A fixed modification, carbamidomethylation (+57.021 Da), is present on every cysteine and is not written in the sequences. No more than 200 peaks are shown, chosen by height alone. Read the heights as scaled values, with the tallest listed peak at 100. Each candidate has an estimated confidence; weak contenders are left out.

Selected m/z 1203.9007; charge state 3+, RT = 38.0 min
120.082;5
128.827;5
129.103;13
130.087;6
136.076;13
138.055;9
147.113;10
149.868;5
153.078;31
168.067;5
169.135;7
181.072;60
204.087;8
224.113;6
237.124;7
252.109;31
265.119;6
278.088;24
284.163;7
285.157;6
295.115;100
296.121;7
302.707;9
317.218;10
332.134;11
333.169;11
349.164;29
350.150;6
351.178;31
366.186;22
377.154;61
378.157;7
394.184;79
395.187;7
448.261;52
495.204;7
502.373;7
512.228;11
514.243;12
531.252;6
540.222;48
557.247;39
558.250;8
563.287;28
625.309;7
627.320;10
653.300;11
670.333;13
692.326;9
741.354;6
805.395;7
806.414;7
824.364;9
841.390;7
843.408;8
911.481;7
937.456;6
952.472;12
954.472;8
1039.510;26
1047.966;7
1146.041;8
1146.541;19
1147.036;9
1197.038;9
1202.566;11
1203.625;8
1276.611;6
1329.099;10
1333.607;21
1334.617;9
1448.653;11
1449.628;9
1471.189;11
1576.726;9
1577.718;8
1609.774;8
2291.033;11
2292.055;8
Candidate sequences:
  (carb)-HNVYINGITYTPVSSTNEKDMYSFLEDMGLK (0.90)
Elemental formula: C159H241N39O53S2 | Error: -0.0 ppm | Share of listed intensity explained: 72% | Protein match: Alpha-2-macroglobulin (A2M, P01023) | Precursor neutral mass: 3608.680 Da | Order not shown by the fragments: N6-G7, T9-T11, P12-V13, S14-E18, M21-Y22, F24-L25, G29-L30
Annotated peaks: {"120.08": "imm(F)", "129.10": "y1-H2O+", "130.09": "y1-NH3+", "136.08": "imm(Y)", "147.11": "y1+", "153.08": "a1+", "181.07": "b1+", "237.12": "int(TY-CO)", "265.12": "int(TY)", "278.09": "b2-NH3+", "284.16": "int(PVS)", "285.16": "int(ING)", "295.12": "b2+", "296.12": "b2+ M+1", "317.22": "y3+", "366.19": "a3+", "377.15": "b3-NH3+", "378.16": "b3-NH3+ M+1", "394.18": "b3+", "395.19": "b3+ M+1", "448.26": "y4+", "540.22": "b4-NH3+", "557.25": "b4+", "558.25": "b4+ M+1", "563.29": "y5+", "653.30": "b5-NH3+", "670.33": "b5+", "692.33": "y6+", "824.36": "b7-NH3+", "841.39": "b7+", "937.46": "b8-NH3+", "952.47": "y8+", "954.47": "b8+", "1039.51": "y9+", "1047.97": "y18++", "1146.04": "y20++", "1146.54": "y20++ M+1", "1147.04": "y20++ M+2", "1333.61": "y11+", "1334.62": "y11+ M+1", "1448.65": "y12+", "1576.73": "y13+", "1577.72": "y13+ M+1", "2291.03": "y20+", "2292.06": "y20+ M+1"}

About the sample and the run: Sample origin: Homo sapiens. Sample conditions: material: serum; clinical group: HLA-conferred type 1 diabetes risk. Proteins were proteolysed with trypsin. MS2 spectra: HCD, acquired on Q Exactive HF.